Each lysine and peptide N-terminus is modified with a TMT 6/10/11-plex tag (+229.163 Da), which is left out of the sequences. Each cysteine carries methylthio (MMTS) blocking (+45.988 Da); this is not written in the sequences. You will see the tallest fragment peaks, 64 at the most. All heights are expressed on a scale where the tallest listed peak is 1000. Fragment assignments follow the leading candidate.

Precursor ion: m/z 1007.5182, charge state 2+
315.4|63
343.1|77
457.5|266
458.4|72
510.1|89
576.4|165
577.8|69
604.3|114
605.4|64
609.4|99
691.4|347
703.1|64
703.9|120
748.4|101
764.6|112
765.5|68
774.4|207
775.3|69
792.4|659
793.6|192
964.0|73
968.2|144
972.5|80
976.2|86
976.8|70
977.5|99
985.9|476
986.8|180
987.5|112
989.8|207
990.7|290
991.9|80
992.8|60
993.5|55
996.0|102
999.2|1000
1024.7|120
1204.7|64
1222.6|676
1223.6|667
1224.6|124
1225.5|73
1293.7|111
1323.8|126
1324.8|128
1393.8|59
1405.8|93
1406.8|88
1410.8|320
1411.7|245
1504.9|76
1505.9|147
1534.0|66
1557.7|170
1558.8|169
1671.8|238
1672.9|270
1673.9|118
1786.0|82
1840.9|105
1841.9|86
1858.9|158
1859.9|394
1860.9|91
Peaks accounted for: 1222.6: y11+; 792.4: b5+; 691.4: b4+; 1410.8: y13+; 990.7: b7+; 1672.9: b14-H2O+; 457.5: b2+; 1411.7: y13+ M+1; 1671.8: y15+; 774.4: b5-H2O+; 1557.7: y14+; 1558.8: y14+ M+1; 576.4: a3+; 1324.8: y12+ M+1; 1323.8: y12+; 1024.7: y9+; 1673.9: b14-H2O+ M+1; 604.3: b3+; 764.6: a5+; 609.4: y5+; 1405.8: b11+; 510.1: y4+; 1406.8: b11+ M+1; 972.5: b7-H2O+; 1504.9: b12+; 458.4: b2+ M+1; 775.3: b5-H2O+ M+1; 1204.7: y11-H2O+; 315.4: a1+; 1393.8: y13-NH3+
Candidate: LNFSTPTSTNIVSVCR
Match confidence: 0.99
Other contenders: none close
Formula: C83[13C]4H145N22[15N]O27S2 | Calculated monoisotopic mass: 2013.0226 Da | Mass error: -0.4 ppm | Cleavages seen: 8 of 15 | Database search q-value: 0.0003 | Protein match: Phosphoribosylformylglycinamidine synthase (PFAS, O15067) | Protein's organism: Homo sapiens | Measured neutral mass: 2013.022 Da | Residues whose order the peaks leave open: P6-T7, S8-I11, S13-R16

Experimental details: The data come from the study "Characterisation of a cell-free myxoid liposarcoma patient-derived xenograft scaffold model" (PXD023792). The specimen is from Homo sapiens. Experimental condition: material: decellularised tumour scaffold; clinical group: myxoid liposarcoma. Proteolysis: trypsin. MS instrument: Orbitrap Fusion | fragmentation: CID. Fragment tolerance: 0.5 m/z.